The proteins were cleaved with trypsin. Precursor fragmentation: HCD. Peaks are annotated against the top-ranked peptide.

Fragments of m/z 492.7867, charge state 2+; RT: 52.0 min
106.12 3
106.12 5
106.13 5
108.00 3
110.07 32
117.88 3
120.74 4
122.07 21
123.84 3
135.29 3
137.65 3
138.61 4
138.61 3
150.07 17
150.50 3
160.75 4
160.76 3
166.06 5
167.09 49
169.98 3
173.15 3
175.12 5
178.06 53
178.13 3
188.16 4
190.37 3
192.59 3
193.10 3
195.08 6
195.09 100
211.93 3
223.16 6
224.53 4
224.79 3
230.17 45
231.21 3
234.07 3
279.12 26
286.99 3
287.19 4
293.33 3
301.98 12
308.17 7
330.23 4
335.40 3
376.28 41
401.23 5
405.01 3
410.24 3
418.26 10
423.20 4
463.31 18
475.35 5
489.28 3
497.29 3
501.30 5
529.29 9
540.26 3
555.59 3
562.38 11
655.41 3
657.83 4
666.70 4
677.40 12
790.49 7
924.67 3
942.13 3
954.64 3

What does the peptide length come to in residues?
It has 7 residues.

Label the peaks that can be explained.
y1 +K(tmt) (376.28), y2 +S (463.31), y3 +V (562.38), y4 +D (677.40), y5 +I (790.49), b2 +GH (195.09), b3 +I (308.17), b4 +D (423.20), a2 (167.09), imm H (110.07), tag ion (230.17)

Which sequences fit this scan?
GHIDVSK(tmt) [fairly confident, 95%]

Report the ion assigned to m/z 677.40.
m/z 677.40, ion y4, the last 4 residues (DVSK), charge 1+.

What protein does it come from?
Nucleosome-remodeling factor subunit NURF301 (E(bx), Q9W0T1), residues 835 to 841; it is shared, with other genes numbering 1.

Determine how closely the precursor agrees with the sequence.
Calculated m/z: 492.7874; error: -1.5 ppm.

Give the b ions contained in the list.
b2, b3 and b4.